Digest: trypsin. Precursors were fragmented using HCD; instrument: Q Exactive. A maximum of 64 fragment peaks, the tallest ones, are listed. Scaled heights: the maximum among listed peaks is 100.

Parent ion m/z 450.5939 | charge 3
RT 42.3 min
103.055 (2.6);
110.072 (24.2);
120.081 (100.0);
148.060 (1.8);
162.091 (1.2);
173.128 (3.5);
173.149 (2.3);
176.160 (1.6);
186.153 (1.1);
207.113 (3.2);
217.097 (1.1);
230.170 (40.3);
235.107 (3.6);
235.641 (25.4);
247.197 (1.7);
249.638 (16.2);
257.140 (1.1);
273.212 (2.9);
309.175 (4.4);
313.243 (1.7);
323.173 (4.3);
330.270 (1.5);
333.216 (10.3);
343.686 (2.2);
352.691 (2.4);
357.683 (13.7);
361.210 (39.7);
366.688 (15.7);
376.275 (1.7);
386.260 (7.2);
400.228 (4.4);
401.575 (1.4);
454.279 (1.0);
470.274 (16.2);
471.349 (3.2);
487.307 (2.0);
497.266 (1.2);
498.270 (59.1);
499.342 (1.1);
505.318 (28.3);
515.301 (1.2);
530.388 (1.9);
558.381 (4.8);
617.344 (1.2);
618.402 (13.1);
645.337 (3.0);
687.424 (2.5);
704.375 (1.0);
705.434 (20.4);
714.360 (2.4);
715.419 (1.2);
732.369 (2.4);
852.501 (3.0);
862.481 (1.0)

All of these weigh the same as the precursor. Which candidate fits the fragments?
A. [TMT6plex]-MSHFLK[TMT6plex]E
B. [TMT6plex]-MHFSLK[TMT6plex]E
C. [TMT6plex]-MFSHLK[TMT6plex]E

B ([TMT6plex]-MHFSLK[TMT6plex]E).

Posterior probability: 0.99
Annotation: H immonium 110.072; F immonium 120.081; y1 148.060; internal FS-CO 207.113; internal FS-H2O 217.097; whole tag 230.170; internal FS 235.107; b2^2+ 249.638; b3^2+ 323.173; a1 333.216; b4-H2O^2+ 357.683; b1 361.210; b4^2+ 366.688; a2 470.274; internal LK[TMT6plex] 471.349; y2-H2O 487.307; b2 498.270; y2 505.318; internal SLK[TMT6plex] 558.381; a3 617.344; y3 618.402; b3 645.337; y4-H2O 687.424; a4 704.375; y4 705.434; b4-H2O 714.360; b4 732.369; y5 852.501